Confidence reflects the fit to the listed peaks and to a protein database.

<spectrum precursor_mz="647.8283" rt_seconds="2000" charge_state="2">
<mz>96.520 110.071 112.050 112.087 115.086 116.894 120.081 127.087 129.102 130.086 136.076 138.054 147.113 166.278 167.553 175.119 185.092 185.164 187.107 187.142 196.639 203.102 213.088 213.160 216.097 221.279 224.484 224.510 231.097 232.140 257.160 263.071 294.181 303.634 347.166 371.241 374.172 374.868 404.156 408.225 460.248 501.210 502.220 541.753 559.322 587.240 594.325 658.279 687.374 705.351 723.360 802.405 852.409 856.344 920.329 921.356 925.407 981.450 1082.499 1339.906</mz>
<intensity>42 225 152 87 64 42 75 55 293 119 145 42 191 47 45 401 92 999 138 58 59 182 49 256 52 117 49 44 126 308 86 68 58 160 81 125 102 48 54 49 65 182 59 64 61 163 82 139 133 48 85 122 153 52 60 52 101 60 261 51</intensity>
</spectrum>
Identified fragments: 147.11 = y1 +K, 294.18 = y2 +F, 408.23 = y3 +N, 594.33 = y4 +K(cm), 723.36 = y5 +E, 852.41 = y6 +E, 981.45 = y7 +E, 1082.50 = y8 +T, 541.75 = y8^2, 213.16 = b2 +VI, 129.10 = y1-H2O, 130.09 = y1-NH3, 705.35 = y5-H2O, 185.16 = a2, 120.08 = imm F
Likeliest peptide: VITEEEK(cm)NFK
Estimated probability: 75%
Neutral mass: 1293.642 Da

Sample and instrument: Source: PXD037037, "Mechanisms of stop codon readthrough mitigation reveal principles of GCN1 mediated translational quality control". Organisms in this study: Caenorhabditis elegans and Homo sapiens. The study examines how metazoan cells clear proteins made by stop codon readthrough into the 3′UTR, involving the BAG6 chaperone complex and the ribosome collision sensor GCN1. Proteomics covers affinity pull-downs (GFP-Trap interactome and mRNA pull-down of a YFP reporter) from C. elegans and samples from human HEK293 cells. Digestion of the proteins employed trypsin. MS/MS on Q Exactive HF, fragmentation by HCD.